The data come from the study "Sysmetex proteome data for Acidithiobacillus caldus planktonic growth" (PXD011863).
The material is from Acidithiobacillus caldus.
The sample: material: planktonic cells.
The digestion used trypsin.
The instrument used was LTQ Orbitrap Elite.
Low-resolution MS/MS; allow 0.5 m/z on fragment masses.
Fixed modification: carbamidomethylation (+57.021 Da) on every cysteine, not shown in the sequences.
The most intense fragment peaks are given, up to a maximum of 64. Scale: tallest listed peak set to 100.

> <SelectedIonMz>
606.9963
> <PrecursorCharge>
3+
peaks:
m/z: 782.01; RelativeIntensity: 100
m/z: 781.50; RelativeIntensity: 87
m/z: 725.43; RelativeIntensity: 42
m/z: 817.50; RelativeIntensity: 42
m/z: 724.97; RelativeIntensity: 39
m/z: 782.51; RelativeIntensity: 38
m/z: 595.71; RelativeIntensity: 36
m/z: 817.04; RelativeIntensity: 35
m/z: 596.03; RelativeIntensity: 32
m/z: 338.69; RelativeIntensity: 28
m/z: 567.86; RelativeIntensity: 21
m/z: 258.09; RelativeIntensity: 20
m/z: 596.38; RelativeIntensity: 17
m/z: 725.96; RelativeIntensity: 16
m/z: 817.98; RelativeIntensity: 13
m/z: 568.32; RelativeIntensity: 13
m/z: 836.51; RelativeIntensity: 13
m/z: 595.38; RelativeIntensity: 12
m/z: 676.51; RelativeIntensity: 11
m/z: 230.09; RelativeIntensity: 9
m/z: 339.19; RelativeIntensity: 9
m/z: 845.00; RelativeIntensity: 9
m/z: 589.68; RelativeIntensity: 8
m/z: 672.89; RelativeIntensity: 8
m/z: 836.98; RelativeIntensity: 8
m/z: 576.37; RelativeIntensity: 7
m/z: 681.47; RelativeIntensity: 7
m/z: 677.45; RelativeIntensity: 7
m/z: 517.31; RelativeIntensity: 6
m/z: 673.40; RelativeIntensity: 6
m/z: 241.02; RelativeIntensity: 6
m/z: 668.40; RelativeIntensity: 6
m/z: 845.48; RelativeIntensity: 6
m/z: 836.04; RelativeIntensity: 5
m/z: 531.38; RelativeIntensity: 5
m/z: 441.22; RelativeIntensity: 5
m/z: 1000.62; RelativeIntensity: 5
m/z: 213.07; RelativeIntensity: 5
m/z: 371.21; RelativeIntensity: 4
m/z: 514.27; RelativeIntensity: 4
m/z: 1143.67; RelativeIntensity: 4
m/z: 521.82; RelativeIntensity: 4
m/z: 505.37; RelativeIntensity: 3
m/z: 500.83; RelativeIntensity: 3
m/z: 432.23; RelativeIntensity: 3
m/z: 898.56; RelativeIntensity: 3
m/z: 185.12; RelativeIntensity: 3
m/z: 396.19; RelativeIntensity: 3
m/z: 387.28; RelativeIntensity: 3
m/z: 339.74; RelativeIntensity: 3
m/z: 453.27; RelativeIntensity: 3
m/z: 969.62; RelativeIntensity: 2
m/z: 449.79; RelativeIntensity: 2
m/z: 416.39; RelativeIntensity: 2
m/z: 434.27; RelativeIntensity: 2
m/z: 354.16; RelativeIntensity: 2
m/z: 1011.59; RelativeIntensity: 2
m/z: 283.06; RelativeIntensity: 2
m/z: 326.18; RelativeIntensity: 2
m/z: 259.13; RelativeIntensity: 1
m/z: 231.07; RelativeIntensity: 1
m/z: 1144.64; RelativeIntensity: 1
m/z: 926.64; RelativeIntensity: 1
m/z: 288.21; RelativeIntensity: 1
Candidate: WALSNLTEIDPYLRK
P(correct): 0.99
Modifications: none | Chemical formula: C84H131N21O24 | Share of listed intensity explained: 36% | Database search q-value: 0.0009 | Protein match: DNA polymerase III subunit epsilon (BAE27_12300, A0A1E7YKM7) | Protein's organism: Acidithiobacillus caldus | Order not fixed by the main ion series: N5-L6, E8-I9, P11-Y12, L13-R14
Ions assigned: 230.09 is a2; 258.09 is b2; 338.69 is y5++; 371.21 is b3; 396.19 is y6++; 416.39 is y3; 517.31 is y8++; 567.86 is y9++; 668.40 is b6-NH3; 676.51 is y5; 681.47 is y11++; 724.97 is y12++; 781.50 is y13++; 817.04 is y14++; 836.98 is b14++; 1143.67 is b10; 1144.64 is b10 isotope